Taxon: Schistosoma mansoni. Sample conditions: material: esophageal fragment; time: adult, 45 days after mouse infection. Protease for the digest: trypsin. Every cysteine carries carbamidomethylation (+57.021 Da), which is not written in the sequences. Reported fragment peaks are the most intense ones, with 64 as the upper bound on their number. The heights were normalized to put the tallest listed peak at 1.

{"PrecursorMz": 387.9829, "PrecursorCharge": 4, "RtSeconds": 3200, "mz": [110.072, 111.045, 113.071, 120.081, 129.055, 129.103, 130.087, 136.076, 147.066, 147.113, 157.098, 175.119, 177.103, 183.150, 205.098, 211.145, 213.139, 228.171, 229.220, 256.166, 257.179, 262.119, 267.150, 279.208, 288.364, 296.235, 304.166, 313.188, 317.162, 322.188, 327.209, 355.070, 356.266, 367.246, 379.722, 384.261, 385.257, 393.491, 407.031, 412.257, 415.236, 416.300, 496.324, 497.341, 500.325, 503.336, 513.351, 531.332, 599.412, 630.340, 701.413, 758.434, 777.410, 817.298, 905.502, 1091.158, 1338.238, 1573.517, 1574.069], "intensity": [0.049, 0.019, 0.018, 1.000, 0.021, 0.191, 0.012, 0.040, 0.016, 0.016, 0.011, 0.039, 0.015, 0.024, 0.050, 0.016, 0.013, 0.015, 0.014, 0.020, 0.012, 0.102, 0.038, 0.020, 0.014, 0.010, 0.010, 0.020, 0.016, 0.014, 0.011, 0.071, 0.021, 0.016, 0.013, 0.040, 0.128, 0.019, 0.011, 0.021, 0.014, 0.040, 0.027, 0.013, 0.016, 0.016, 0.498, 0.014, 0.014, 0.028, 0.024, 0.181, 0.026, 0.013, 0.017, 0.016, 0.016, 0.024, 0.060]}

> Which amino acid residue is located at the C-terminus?
It is lysine (K).

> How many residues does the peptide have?
Length: 14 residues.

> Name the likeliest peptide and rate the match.
IKVGVFFGGMPIRK
Confidence: almost certain

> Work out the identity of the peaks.
120.081  imm(F)
129.103  y_1-H2O
130.087  y_1-NH3
147.113  y_1
157.098  internal VG
177.103  internal FG-CO
183.150  internal PI-CO
205.098  internal FG
211.145  internal PI
228.171  internal KV
256.166  internal VGV
257.179  y_4++
262.119  internal FGG
304.166  internal GVF
367.246  internal PIR
379.722  y_7++
384.261  internal KVGV
416.300  y_3
496.324  y_4-NH3
497.341  b_5
513.351  y_4
701.413  y_6
758.434  y_7
905.502  y_8